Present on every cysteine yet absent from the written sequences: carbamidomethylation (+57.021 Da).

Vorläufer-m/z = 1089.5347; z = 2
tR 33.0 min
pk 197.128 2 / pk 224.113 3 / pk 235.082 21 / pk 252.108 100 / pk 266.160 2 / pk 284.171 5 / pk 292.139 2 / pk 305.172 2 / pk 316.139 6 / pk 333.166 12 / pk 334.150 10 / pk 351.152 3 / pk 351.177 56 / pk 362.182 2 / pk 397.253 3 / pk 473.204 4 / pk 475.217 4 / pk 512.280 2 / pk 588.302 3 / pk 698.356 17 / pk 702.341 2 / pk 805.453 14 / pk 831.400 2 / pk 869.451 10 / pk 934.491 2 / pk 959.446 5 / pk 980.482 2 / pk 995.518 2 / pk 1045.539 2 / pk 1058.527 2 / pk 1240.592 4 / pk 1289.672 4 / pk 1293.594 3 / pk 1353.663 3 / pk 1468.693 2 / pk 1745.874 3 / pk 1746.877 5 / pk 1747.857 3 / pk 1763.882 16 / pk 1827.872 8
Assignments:
mz,ion
284.171,y2
397.253,y3
512.280,y4
869.451,y7
1240.592,y10
1353.663,y11
1468.693,y12
1827.872,y15
252.108,b2
351.177,b3
266.160,y2-H2O
805.453,y7-CH4SO
934.491,y8-CH4SO
980.482,y8-H2O
1289.672,y11-CH4SO
1763.882,y15-CH4SO
235.082,b2-NH3
333.166,b3-H2O
334.150,b3-NH3
224.113,a2
197.128,int. VP
473.204,int. PLM(+15.99)D
475.217,int. PVYD
588.302,int. PVYDL
702.341,int. PVYDLN
Plausible peptides:
1) NHVPVYDLNQEPLM(+15.99)DIHK, probability 99%
Molecular formula: C96H148N26O30S; Theoretical neutral mass: 2177.0575 Da; Mass error: -1.2 ppm; Intensity explained: 83%; Bond coverage: 9 of 17; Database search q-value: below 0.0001; Source protein: Multifunctional fusion protein (fabZ, A5FFU1); Location: 310-327; Organism: Flavobacterium johnsoniae; Order not fixed by the main ion series: N1-H2, P4-Y6, N9-E11, P12-M14, H17-K18

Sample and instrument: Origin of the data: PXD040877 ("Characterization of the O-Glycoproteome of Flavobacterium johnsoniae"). The sample originates from Flavobacterium johnsoniae UW101. Conditions of this sample: strain: UW101; extract: SDS-PAGE gel bands, trypsin digest. The digestion used trypsin. The spectra were recorded on Orbitrap Fusion Lumos.